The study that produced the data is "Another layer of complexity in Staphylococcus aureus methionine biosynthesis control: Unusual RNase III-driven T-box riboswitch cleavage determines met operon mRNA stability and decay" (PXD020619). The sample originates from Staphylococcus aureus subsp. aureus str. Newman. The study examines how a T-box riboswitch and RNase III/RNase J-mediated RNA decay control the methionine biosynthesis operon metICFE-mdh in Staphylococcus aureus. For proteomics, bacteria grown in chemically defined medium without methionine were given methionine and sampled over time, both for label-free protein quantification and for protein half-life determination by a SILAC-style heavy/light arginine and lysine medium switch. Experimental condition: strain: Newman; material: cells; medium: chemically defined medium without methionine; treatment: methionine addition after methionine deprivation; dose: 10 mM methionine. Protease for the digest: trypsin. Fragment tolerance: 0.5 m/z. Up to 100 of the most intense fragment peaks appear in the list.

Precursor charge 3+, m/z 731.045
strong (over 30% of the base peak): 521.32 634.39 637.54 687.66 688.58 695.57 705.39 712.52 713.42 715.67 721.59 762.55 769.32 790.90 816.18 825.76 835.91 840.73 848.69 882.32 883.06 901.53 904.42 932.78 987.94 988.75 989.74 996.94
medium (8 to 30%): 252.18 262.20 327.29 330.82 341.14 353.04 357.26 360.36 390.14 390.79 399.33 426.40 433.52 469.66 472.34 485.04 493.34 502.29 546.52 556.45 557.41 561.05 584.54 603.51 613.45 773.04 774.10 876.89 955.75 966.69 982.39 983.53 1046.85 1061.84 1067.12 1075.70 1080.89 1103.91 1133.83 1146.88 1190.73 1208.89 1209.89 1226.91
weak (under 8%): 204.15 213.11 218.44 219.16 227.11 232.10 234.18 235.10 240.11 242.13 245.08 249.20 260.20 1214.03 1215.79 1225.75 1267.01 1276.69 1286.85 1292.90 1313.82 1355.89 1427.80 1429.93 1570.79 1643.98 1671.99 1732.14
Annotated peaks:
ion	m/z
y(2)	262.20
y(3)	390.14
y(4)	521.32
y(5)	634.39
y(6)	762.55
y(8)	982.39
y(9)++	556.45
y(10)	1225.75
y(10)++	613.45
y(12)++	705.39
y(13)++	769.32
y(14)++	825.76
y(15)++	883.06
y(16)++	932.78
y(17)++	996.94
y(18)++	1046.85
b(9)	966.69
b(10)	1080.89
b(13)	1429.93
b(13)++	715.67
b(15)++	835.91
b(16)++	901.53
y(2)-NH3	245.08
a(4)	399.33
Matches:
  VVEVNIQALNEGYQLMQSR - 0.99
Mods: none
Molecular formula: C94H155N27O31S
Matched intensity: 32%
Taxon: Staphylococcus aureus
Precursor neutral mass: 2190.113 Da